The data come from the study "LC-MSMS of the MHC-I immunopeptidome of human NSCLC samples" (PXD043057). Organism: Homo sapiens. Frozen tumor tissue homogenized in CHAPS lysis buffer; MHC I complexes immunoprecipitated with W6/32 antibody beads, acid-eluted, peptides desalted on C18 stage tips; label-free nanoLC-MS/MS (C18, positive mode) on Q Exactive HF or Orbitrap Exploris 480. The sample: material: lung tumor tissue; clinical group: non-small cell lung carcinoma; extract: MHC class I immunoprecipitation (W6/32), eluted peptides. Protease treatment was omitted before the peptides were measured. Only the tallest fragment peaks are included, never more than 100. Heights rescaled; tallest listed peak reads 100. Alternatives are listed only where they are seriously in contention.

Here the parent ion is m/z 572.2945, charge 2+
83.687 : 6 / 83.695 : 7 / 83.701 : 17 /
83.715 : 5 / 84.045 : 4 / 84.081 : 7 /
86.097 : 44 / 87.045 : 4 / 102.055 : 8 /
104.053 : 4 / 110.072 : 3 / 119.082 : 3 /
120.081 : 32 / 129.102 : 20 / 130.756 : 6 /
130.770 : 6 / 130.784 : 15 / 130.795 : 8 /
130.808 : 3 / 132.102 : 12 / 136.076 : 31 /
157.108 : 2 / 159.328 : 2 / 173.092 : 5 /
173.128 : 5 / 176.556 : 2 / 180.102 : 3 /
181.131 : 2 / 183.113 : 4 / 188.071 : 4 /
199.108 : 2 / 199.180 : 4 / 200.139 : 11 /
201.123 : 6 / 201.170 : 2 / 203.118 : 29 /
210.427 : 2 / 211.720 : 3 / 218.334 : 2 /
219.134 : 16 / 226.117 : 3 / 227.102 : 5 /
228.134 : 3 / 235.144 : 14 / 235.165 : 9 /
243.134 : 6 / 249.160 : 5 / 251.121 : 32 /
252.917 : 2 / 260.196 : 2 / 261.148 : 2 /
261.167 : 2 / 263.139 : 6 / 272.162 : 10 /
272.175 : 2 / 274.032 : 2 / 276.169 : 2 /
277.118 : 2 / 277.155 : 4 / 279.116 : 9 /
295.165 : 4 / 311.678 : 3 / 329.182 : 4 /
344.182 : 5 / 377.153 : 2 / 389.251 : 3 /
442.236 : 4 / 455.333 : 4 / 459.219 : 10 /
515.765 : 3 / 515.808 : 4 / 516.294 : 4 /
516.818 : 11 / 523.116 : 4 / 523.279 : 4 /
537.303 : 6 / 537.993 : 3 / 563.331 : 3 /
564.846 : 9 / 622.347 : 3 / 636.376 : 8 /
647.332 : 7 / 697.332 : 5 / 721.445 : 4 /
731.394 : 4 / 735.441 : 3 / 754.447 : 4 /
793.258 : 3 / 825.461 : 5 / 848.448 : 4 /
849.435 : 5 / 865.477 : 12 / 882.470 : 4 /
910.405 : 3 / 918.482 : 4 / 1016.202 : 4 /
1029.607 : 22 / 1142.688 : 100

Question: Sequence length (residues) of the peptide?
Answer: 9 amino acid residues.

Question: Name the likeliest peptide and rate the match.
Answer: FMTQVKNYL (confidence 90%)

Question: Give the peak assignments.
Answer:
mz,ion
84.045,imm. Q-17
84.081,imm. K-17
86.097,imm. L/I
104.053,imm. M
120.081,imm. F
132.102,y1
136.076,imm. Y
251.121,a2
277.155,y2-18
279.116,b2
295.165,y2
329.182,int(TQV)
537.303,y4
636.376,y5
848.448,y7-17
849.435,b7
865.477,y7

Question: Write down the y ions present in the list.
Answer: y1, y2, y4, y5 and y7.